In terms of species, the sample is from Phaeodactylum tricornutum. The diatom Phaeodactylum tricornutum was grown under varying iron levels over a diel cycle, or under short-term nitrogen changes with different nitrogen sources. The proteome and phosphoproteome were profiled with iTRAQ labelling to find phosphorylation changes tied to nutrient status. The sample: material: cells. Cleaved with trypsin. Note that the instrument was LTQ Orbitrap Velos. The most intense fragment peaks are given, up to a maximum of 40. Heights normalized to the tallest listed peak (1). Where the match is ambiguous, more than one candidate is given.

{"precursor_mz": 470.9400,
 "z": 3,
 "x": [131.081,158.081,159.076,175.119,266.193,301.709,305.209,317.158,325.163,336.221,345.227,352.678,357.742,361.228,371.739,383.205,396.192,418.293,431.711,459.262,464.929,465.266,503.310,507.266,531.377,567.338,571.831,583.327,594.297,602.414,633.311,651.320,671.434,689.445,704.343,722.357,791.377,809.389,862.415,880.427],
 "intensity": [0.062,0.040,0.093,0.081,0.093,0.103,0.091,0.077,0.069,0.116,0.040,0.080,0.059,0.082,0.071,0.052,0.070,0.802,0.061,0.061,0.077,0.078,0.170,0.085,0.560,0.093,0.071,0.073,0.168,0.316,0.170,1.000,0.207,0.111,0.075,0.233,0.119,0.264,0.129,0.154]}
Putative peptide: [+304.2054]-LIASAGSNFAR
Est. probability: 99%
Modified residues: an iTRAQ 8-plex tag on the N-terminus
Formula: C55[13C]7H103N18[15N]O18
Calculated monoisotopic mass: 1409.7934 Da
Mass error: +3.4 ppm
Intensity explained: 81%
Bonds covered: 8 of 10
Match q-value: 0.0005
Source protein: leucine--tRNA ligase (PTTT1_LOCUS47273, A0A8J9XBW5)
Protein's organism: Phaeodactylum tricornutum
Residues whose order the peaks leave open: N8-A10
Labelled peaks: 131.081 AS-CO internal, 159.076 AS internal, 175.119 y1+, 305.209 cleaved tag, 317.158 y6-H2O++, 352.678 y7-H2O++, 396.192 y8-H2O++, 418.293 b1+, 431.711 y9-H2O++, 464.929 precursor-H2O+++, 465.266 precursor-NH3+++, 507.266 y4+, 531.377 b2+, 594.297 y5+, 602.414 b3+, 633.311 y6-H2O+, 651.320 y6+, 671.434 b4-H2O+, 689.445 b4+, 704.343 y7-H2O+, 722.357 y7+, 791.377 y8-H2O+, 809.389 y8+, 862.415 y9-H2O+, 880.427 y9+